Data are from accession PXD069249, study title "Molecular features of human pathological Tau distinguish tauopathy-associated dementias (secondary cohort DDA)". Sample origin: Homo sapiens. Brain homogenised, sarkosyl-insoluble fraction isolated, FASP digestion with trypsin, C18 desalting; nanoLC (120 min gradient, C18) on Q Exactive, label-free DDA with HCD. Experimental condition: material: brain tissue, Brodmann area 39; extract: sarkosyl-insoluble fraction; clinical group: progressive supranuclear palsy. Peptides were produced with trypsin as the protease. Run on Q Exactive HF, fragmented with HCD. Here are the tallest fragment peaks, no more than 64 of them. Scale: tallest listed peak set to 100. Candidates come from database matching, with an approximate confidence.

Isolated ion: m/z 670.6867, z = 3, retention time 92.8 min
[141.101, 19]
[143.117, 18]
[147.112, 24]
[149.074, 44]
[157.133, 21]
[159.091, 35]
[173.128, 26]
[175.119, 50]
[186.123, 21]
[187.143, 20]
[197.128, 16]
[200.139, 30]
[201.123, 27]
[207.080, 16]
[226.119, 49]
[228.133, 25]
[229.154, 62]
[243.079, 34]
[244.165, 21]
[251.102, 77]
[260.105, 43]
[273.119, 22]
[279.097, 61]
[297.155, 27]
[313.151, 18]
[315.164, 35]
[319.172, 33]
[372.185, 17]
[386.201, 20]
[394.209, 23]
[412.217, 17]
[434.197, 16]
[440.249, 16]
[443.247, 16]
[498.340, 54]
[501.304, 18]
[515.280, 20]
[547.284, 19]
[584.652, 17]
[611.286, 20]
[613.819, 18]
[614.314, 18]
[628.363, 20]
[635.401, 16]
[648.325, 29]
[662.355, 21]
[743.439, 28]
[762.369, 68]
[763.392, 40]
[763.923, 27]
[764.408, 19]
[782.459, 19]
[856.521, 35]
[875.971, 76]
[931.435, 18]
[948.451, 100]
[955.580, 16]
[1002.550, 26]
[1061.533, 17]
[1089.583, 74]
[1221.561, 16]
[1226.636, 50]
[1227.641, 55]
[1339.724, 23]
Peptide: MQPQSVLHSGYFHPLLR, 99%
Modifications: none
Elemental formula: C92H140N26O23S
Monoisotopic mass: 2009.0305 Da
Error: +3.8 ppm
Explained intensity: 32%
Backbone bonds with an ion: 9 of 16
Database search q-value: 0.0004
Organism: Homo sapiens
Measured neutral mass: 2009.038 Da
Identified fragments: 175.12 y(1) +R, 498.34 y(4) +PLL, 635.40 y(5) +H, 782.46 y(6) +F, 1002.55 y(8) +GY, 1089.58 y(9) +S, 1226.64 y(10) +H, 613.82 y(10)++, 1339.72 y(11) +L, 875.97 y(15)++, 260.11 b(2) +MQ, 243.08 b(2)-NH3, 297.16 int(QSV-H2O), 313.15 int(PQS), 315.16 int(QSV), 412.22 int(PQSV), 1227.64 y(10) isotope